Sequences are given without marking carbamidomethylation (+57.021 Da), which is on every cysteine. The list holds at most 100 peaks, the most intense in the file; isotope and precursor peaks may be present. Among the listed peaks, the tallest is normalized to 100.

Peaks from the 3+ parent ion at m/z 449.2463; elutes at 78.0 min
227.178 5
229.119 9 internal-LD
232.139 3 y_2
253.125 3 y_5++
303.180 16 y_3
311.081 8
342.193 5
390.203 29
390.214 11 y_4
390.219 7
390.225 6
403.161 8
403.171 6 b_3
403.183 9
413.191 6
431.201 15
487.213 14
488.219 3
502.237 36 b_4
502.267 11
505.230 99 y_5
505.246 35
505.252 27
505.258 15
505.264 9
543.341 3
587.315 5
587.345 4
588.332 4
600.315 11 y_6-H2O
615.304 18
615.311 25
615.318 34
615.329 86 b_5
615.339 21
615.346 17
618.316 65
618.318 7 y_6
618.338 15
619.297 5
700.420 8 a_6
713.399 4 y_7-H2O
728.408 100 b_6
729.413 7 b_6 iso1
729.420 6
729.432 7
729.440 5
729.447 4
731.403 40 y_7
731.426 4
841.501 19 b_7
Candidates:
1. RMDVILLDSAGR: 0.99
Calculated mass: 1344.7184 Da | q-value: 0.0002 | Protein's organism: Fasciola hepatica | Neutral mass: 1344.717 Da | Residues whose order the peaks leave open: R1-D3, G11-R12

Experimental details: Sampled organism(s): Fasciola hepatica. The study characterises the protein cargo of extracellular vesicles released in vitro by adult Fasciola hepatica and isolated by a gravity flow dialysis method, comparing it with vesicles from differential centrifugation, and tests their immunomodulatory effects on murine dendritic cells. The deposited data are a shotgun proteomics identification of the gravity-flow vesicles. Sample conditions: material: extracellular vesicles from excretory-secretory products; time: adult stage, 5 h culture; extract: gravity flow dialysis isolation. The sample was digested using trypsin.